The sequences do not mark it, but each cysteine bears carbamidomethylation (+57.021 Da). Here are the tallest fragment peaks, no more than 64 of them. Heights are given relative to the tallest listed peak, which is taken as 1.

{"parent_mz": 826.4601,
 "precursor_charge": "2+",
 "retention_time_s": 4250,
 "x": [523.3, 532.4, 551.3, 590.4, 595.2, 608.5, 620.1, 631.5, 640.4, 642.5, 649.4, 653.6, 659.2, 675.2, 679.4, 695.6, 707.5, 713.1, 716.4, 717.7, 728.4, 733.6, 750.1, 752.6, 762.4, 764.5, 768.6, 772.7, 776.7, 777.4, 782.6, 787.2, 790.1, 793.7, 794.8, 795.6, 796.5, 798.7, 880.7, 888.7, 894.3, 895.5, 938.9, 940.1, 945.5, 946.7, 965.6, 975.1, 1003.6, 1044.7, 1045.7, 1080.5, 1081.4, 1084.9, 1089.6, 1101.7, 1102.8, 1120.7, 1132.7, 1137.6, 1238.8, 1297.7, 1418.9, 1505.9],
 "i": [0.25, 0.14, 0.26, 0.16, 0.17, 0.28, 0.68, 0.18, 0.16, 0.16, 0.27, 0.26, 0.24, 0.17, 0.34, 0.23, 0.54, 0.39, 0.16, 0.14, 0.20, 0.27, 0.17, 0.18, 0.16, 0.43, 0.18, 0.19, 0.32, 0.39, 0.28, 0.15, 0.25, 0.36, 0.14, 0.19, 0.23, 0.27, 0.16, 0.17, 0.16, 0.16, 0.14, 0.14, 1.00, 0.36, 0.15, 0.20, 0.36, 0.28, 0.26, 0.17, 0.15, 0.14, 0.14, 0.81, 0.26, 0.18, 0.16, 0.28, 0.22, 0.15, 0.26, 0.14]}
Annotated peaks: 532.4 is y5, 631.5 is y6 +V, 888.7 is y9 +ASV, 945.5 is y10 +G, 1044.7 is y11 +V, 1101.7 is y12 +G, 1238.8 is y13 +H, 620.1 is y13++, 733.6 is y16++ +GGL, 608.5 is b7, 707.5 is b8 +V, 764.5 is b9 +G, 1120.7 is b13, 653.6 is b15++ +NA, 1418.9 is b16 +L, 1505.9 is b17 +S, 590.4 is b7-H2O, 1003.6 is b12-H2O, 523.3 is a6 or y11++, 946.7 is y10 isotope, 1102.8 is y12 isotope
Possible peptides:
#1 VSGGLHGVGASVVNALSK [99%]
Mods: none | Molecular formula: C71H122N22O23 | Precursor error: +0.2 ppm | Bonds covered: 11 of 17 | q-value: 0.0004 | Protein match: DNA topoisomerase (ATP-hydrolyzing) (gyrB, Q601D2) | Species: Mesomycoplasma hyopneumoniae | Neutral mass: 1650.906 Da

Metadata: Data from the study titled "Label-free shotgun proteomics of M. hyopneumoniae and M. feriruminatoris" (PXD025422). Species in the dataset: Mesomycoplasma hyopneumoniae 232 and Mycoplasma feriruminatoris. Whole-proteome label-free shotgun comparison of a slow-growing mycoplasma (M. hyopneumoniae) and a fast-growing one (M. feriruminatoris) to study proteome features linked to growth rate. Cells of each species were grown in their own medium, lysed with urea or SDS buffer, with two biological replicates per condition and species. The sample: strain: 232; material: cells; medium: Hayflick medium without glucose with 0.5% sodium pyruvate; time: 48 h growth. Digested with trypsin. Spectra were recorded on LTQ Orbitrap Velos using CID fragmentation. Fragment m/z values are accurate only to about 0.5.